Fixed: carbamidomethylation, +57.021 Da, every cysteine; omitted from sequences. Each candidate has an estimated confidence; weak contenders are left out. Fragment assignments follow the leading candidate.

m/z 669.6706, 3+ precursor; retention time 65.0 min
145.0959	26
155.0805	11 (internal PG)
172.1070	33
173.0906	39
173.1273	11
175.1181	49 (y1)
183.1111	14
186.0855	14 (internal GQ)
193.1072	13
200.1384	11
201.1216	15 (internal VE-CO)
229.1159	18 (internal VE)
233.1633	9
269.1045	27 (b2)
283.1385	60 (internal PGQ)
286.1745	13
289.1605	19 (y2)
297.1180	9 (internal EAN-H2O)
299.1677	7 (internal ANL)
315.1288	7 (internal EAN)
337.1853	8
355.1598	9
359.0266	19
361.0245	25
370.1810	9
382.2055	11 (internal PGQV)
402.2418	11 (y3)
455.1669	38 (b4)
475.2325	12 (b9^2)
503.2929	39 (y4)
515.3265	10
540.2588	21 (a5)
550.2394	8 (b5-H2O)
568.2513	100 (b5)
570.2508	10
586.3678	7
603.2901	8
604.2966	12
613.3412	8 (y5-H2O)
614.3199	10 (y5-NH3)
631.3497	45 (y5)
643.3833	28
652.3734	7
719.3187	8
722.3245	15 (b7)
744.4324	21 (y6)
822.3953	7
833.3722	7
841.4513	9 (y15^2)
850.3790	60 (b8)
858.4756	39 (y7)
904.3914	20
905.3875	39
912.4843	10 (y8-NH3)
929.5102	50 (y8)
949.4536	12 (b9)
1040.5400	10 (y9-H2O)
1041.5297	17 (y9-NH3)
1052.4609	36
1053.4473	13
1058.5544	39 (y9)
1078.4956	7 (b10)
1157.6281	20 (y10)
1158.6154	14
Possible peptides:
1. HMGELPGQVEANLQTLNR | secure, 99%
Mods: none
Formula: C84H139N27O28S
Theoretical neutral mass: 2006.0004 Da
Matched intensity: 65%
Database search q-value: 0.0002
From protein: non-specific protein-tyrosine kinase (NITMOv2_3413, A0A0K2GFR4)
Order not fixed by the main ion series: H1-M2, P6-G7

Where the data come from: The sample was obtained from Nitrospira moscoviensis. Sample conditions: run type: fraction series; strain: M-1; genome: NZ_CP011801.1; material: cells; medium: NOB mineral salts medium with nitrite; setting: membrane bioreactor, steady state; extract: soluble protein fraction, high pH reversed-phase fractionated; fraction: high pH fraction 5. Protein cleavage by trypsin. Acquisition was done on Q Exactive.